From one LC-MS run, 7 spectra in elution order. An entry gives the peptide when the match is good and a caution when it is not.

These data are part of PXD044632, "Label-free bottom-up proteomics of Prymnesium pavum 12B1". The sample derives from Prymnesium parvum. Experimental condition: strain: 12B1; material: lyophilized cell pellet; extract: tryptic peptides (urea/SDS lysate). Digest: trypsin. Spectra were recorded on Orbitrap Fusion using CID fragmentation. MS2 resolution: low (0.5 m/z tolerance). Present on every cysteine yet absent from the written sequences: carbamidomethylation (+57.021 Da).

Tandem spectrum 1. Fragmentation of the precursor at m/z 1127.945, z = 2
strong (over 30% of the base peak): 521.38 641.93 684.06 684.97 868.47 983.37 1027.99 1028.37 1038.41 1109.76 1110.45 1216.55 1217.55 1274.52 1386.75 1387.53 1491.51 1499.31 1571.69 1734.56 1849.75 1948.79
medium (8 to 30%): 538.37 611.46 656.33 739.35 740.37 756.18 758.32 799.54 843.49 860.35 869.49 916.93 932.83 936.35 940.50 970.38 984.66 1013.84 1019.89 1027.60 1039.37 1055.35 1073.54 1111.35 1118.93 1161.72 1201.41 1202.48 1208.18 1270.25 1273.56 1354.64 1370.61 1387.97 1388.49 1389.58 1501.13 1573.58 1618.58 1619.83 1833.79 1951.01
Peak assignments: {"y4": 521.38, "y8": 1038.41, "y9": 1201.41, "y11": 1387.53, "y13": 1571.69, "y17 2+": 1027.99, "b8": 868.47, "b9": 983.37, "b11": 1217.55, "b13": 1491.51, "b15": 1734.56, "b16": 1849.75, "b17": 1948.79, "y7-H2O": 860.35, "y11-NH3": 1370.61, "a6": 656.33, "precursor-H2O 2+": 1118.93, "b8 isotope": 869.49, "y8 isotope": 1039.37}
Top hit: AEGCEHALN[Deamidated]AYCNQDDVCK
Chance of being right: 55%
Runners-up: AEGCEHALNAYCN[Deamidated]QDDVCK (confidence 25%); none of these (confidence 20%)
Organism: Prymnesium parvum | Neutral mass: 2253.875 Da

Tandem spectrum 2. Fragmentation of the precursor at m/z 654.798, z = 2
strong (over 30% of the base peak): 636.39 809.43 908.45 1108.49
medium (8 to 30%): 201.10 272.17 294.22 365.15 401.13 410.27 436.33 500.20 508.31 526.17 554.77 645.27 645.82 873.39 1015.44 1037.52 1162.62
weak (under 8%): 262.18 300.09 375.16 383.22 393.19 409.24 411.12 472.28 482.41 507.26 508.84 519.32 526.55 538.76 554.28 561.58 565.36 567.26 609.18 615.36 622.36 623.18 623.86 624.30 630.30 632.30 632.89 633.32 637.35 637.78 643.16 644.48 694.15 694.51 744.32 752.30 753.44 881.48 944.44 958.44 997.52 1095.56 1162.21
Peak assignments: {"y2": 294.22, "y3": 365.15, "y4": 436.33, "y5": 565.36, "y6": 694.51, "y7": 809.43, "y8": 908.45, "y9": 1037.52, "y9 2+": 519.32, "y10": 1108.49, "y10 2+": 554.77, "b2": 201.10, "b3": 272.17, "b4": 401.13, "b5": 500.20, "b6": 615.36, "b7": 744.32, "b8": 873.39, "b9": 944.44, "b10": 1015.44, "b11": 1162.62, "b4-H2O": 383.22, "b5-H2O": 482.41, "b10-H2O": 997.52, "a5": 472.28, "precursor-H2O 2+": 645.82}
Top hit: AEAEVDEEAAFK
Chance of being right: 99%
Organism: Prymnesium parvum | Neutral mass: 1307.581 Da

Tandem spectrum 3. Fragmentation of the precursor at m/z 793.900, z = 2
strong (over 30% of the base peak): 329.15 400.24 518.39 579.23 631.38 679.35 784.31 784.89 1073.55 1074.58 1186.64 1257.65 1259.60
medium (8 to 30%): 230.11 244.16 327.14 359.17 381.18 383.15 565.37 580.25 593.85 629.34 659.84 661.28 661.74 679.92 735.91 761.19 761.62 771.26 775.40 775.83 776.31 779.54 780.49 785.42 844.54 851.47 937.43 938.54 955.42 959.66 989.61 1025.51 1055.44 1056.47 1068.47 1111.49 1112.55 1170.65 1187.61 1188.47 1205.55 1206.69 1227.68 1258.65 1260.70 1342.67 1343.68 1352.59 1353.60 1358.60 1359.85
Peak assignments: {"y3": 381.18, "y4": 518.39, "y5": 631.38, "y7": 844.54, "y8": 959.66, "y9": 1073.55, "y10": 1186.64, "y10 2+": 593.85, "y11": 1257.65, "y11 2+": 629.34, "y12 2+": 679.35, "y13 2+": 735.91, "b2": 230.11, "b3": 329.15, "b4": 400.24, "b9": 955.42, "b10": 1068.47, "b11": 1205.55, "b12": 1352.59, "b4-NH3": 383.15, "b9-H2O": 937.43, "precursor-H2O 2+": 784.31, "y9 isotope": 1074.58, "b11 isotope": 1206.69, "y11 isotope": 1258.65, "b12 isotope": 1353.60}
Top hit: DNVAINDNVLHFSK selected as M+1
Chance of being right: 99%
Organism: Prymnesium parvum | Neutral mass: 1585.785 Da (M+1 peak)

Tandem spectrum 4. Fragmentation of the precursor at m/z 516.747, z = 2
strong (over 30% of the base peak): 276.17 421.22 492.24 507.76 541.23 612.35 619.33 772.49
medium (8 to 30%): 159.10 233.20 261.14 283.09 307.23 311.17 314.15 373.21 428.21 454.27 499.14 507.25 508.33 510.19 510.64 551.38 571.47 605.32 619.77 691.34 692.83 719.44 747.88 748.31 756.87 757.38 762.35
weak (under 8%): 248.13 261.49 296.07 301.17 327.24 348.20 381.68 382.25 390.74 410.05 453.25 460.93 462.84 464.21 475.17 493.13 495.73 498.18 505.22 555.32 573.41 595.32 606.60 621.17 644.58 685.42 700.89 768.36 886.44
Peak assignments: {"y2": 307.23, "y3": 421.22, "y4": 492.24, "y5": 605.32, "y6": 719.44, "y7 2+": 453.25, "b2": 314.15, "b3": 428.21, "b4": 541.23, "b5": 612.35, "b7": 886.44, "y4-NH3": 475.17, "b2-H2O": 296.07, "b5-NH3": 595.32, "precursor-H2O 2+": 507.76, "W immonium": 159.10, "y4 isotope": 493.13}
Top hit: [Formyl]-VWNLANCK
Chance of being right: 90%
Organism: Prymnesium parvum | Neutral mass: 1031.479 Da

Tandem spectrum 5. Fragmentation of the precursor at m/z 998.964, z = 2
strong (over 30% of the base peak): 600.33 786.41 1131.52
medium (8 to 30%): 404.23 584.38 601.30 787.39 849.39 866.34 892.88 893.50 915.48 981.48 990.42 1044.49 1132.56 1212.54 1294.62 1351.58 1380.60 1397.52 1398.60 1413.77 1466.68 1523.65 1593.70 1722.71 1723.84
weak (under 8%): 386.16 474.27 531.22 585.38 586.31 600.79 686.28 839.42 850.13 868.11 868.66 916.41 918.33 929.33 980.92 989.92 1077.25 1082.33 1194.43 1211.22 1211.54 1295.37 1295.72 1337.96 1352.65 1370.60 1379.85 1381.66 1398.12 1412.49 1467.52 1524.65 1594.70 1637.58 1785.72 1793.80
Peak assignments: {"y4": 404.23, "y6": 600.33, "y7": 786.41, "y8": 915.48, "y9": 1044.49, "y10": 1131.52, "y11": 1294.62, "y12": 1351.58, "y13": 1466.68, "y14": 1523.65, "y15": 1637.58, "y16 2+": 892.88, "b4": 474.27, "b5": 531.22, "b8": 866.34, "b10": 1082.33, "b11": 1211.54, "b12": 1397.52, "b14": 1593.70, "b15": 1722.71, "b16": 1793.80, "y4-H2O": 386.16, "b7-NH3": 686.28, "b8-NH3": 849.39, "b11-NH3": 1194.43, "b12-NH3": 1380.60, "precursor-H2O 2+": 989.92, "y7 isotope": 787.39, "y8 isotope": 916.41, "y10 isotope": 1132.56, "y12 isotope": 1352.65, "b12-NH3 isotope": 1381.66, "y13 isotope": 1467.52, "y14 isotope": 1524.65, "b14 isotope": 1594.70, "b15 isotope": 1723.84}
Top hit: VIFNGN[Deamidated]GYSEEWPVEAGK
Chance of being right: 95%
Organism: Prymnesium parvum | Neutral mass: 1995.913 Da

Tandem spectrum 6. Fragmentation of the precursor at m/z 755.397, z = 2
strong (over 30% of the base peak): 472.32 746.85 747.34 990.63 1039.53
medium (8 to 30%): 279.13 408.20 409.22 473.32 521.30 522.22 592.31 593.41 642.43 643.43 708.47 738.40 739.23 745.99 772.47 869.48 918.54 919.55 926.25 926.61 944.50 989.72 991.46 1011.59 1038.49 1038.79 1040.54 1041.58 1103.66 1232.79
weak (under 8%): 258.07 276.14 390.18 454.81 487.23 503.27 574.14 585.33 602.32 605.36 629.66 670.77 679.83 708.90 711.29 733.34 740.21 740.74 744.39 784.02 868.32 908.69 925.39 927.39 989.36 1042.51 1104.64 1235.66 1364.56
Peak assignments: {"y2": 276.14, "y4": 472.32, "y5": 585.33, "y6": 642.43, "y8": 918.54, "y9": 989.72, "b2": 279.13, "b3": 408.20, "b4": 521.30, "b5": 592.31, "b7": 868.32, "b8": 925.39, "b9": 1038.49, "b3-H2O": 390.18, "b4-H2O": 503.27, "precursor-H2O 2+": 746.85, "precursor-NH3 2+": 747.34}
Top hit: [Formyl]-IHEIAFEGLPVEK
Chance of being right: 65%
Runners-up: none of these (confidence 35%)
Neutral mass: 1508.779 Da

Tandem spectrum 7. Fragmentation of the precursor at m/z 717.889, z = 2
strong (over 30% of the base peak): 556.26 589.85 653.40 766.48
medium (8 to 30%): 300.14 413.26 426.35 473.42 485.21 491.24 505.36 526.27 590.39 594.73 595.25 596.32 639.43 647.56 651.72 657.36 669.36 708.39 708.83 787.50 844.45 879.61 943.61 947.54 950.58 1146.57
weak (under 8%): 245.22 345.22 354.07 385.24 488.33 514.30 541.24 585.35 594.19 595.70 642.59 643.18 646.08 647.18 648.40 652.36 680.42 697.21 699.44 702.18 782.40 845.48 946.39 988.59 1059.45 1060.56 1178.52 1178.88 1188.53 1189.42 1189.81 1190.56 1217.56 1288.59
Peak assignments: {"y4": 426.35, "y6": 596.32, "y7": 653.40, "y8": 766.48, "y9": 879.61, "y10": 950.58, "y11 2+": 541.24, "y12 2+": 589.85, "y13 2+": 639.43, "b3": 354.07, "b4": 485.21, "b5": 556.26, "b6": 669.36, "b7": 782.40, "b11": 1146.57, "b12": 1217.56, "b13": 1288.59, "b6-NH3": 652.36, "precursor-H2O 2+": 708.83}
Top hit: [Formyl]-EVPMAILGGIHAAK
Chance of being right: 90%
Organism: Prymnesium parvum | Neutral mass: 1433.763 Da